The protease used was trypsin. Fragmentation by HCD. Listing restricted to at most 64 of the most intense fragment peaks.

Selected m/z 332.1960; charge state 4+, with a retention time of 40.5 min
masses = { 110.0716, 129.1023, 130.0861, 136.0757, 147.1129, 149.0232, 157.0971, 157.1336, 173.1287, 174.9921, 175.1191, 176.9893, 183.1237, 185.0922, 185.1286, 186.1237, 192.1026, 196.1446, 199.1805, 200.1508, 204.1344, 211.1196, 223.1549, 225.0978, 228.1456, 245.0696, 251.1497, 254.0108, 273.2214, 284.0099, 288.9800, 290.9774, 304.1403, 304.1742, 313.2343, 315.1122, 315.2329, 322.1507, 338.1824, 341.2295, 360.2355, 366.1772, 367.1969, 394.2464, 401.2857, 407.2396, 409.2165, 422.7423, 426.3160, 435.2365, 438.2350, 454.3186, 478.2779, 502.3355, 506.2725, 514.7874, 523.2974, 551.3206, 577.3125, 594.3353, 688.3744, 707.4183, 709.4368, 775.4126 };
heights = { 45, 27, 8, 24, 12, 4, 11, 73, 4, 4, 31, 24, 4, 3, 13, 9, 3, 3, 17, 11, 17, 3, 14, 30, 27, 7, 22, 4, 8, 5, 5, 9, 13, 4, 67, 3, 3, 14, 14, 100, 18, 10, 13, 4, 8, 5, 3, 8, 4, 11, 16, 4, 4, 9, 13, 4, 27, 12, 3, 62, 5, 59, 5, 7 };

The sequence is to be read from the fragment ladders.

Neutral precursor mass: 1324.755 Da, from m/z 332.1960 at charge 4+.

With water plus a proton (19.018) as the starting point, the y ladder from the C-terminus reads:
y1 147.1129: +128.0951 = K
y2 204.1344: +57.0215 = G
y3 367.1969: +163.0625 = Y
y4 438.2350: +71.0381 = A
y5 551.3206: +113.0856 = L/I
y6 688.3744: +137.0538 = H
y7 775.4126: +87.0382 = S
Intact peptide (MH+) less the final y ion: 550.35 = residues left unassigned

From a start of one proton (1.007), the b ions read from the N-terminal end:
b2 228.1456: +227.1383 = a gap (could be A + R, or L/I + N, or Q + V, in either order)
b3 341.2295: +113.0839 = L/I
b4 454.3186: +113.0891 = L/I

From b 454.3186, y 775.4126 and the neutral mass: 97.04 = P

Combined: (227.1383 Da)LLPSHLAYGK. These steps give only the mass of each gap. L = Leu or Ile.

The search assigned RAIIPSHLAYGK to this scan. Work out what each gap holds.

Gap 227.1383 -> RA (227.138)
The whole peptide comes to 1324.762 Da, against 1324.755 measured.

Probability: 0.98
Fragment assignments:
  110.0716 imm H
  129.1023 y(1)-H2O
  130.0861 y(1)-NH3
  136.0757 imm Y
  147.1129 y(1)
  186.1237 y(2)-H2O
  200.1508 a(2)
  204.1344 y(2)
  211.1196 b(2)-NH3
  228.1456 b(2)
  304.1403 int. PSH-H2O
  313.2343 a(3)
  322.1507 int. PSH
  338.1824 int. SHL
  341.2295 b(3)
  367.1969 y(3)
  409.2165 int. SHLA
  426.3160 a(4)
  435.2365 int. IPSH
  438.2350 y(4)
  454.3186 b(4)
  506.2725 int. PSHLA
  551.3206 y(5)
  688.3744 y(6)
  775.4126 y(7)